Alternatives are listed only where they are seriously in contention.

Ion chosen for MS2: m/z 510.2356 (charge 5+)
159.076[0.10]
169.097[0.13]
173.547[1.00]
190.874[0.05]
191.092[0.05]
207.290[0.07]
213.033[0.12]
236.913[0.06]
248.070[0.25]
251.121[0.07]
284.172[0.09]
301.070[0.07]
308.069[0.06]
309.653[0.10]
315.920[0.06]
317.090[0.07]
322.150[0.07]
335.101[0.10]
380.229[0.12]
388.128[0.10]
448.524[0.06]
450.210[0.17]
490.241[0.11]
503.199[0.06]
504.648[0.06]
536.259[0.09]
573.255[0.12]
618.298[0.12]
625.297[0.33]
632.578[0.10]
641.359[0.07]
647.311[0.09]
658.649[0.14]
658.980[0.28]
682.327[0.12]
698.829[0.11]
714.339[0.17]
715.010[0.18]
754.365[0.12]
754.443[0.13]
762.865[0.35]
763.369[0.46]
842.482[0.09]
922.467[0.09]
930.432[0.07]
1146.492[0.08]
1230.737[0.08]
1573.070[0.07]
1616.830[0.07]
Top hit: SC[Carbamidomethyl]SAPAPSHQPPGKPC[Carbamidomethyl]SGPAYEHK
Confidence: very likely
Formula: C108H163N33O35S2; Precursor error: -0.6 ppm; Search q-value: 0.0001; Measured neutral mass: 2546.142 Da
Fragment annotation:
159.076[0.10] none
169.097[0.13] none
173.547[1.00] none
190.874[0.05] none
191.092[0.05] none
207.290[0.07] none
213.033[0.12] none
236.913[0.06] none
248.070[0.25] b2
251.121[0.07] none
284.172[0.09] y2
301.070[0.07] none
308.069[0.06] none
309.653[0.10] none
315.920[0.06] none
317.090[0.07] b3-H2O
322.150[0.07] int. PSH
335.101[0.10] b3
380.229[0.12] int. PPGK
388.128[0.10] b4-H2O
448.524[0.06] none
450.210[0.17] int. PSHQ
490.241[0.11] int. PAPSH
503.199[0.06] b5
504.648[0.06] none
536.259[0.09] none
573.255[0.12] y10(2+)
618.298[0.12] int. PAPSHQ
625.297[0.33] none
632.578[0.10] none
641.359[0.07] none
647.311[0.09] y5
658.649[0.14] y18(3+)
658.980[0.28] y18(3+) iso1
682.327[0.12] y19(3+)
698.829[0.11] none
714.339[0.17] y13(2+)
715.010[0.18] none
754.365[0.12] none
754.443[0.13] none
762.865[0.35] y14(2+)
763.369[0.46] y14(2+) iso1
842.482[0.09] none
922.467[0.09] none
930.432[0.07] y17-NH3(2+)
1146.492[0.08] none
1230.737[0.08] none
1573.070[0.07] none
1616.830[0.07] none

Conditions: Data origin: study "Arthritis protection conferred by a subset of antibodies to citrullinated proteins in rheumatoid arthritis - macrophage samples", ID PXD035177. The sample under study is from Mus musculus. Conditions of this sample: material: macrophage protein extract; treatment: LPS stimulation overnight; dose: 500 ng/ml LPS; extract: immunoprecipitation with biotinylated monoclonal antibody. The protease here was trypsin. The instrument in this experiment was Orbitrap Fusion Lumos; ions were fragmented by HCD.